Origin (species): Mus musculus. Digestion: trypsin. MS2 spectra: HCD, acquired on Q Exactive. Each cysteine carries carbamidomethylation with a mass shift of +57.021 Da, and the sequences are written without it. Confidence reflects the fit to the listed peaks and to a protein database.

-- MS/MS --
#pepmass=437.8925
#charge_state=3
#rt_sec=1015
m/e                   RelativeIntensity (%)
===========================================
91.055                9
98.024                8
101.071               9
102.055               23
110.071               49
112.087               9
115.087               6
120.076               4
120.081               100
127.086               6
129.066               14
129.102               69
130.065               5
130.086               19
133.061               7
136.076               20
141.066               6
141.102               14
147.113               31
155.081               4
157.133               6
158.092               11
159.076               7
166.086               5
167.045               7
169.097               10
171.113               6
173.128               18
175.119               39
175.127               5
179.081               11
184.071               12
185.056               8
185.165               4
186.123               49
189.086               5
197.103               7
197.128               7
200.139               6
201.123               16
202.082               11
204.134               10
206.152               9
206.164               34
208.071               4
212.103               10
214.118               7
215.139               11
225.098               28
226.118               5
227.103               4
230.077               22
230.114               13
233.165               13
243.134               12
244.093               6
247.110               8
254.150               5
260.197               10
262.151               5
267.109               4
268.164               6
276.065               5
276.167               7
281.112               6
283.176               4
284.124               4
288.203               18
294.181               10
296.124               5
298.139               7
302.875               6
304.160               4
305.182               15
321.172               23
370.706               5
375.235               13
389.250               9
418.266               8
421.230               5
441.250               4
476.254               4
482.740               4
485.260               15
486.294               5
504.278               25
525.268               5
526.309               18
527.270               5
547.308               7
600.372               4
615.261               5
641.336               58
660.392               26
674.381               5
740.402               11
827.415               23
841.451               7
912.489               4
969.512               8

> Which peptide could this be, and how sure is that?
NDIGATVHELSR
Match confidence: very strong, 99%

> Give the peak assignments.
- imm E, 102.055
- imm H, 110.071
- imm R-NH3, 112.087
- y1-NH3, 158.092
- y1, 175.119
- a2, 202.082
- internal GAT-H2O, 212.103
- b2, 230.077
- internal GAT, 230.114
- y2, 262.151
- y5++, 321.172
- y6++, 370.706
- y3, 375.235
- y7++, 421.230
- y9-H2O++, 476.254
- y9++, 485.260
- y4, 504.278
- y5, 641.336
- y6, 740.402
- y7, 841.451
- y8, 912.489
- y9, 969.512

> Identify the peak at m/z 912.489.
For m/z 912.489, the assignment is y8: the last 8 residues (ATVHELSR), charge 1+.

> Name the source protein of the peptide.
Phenylalanine-4-hydroxylase (Pah, P16331), residues 100 to 111.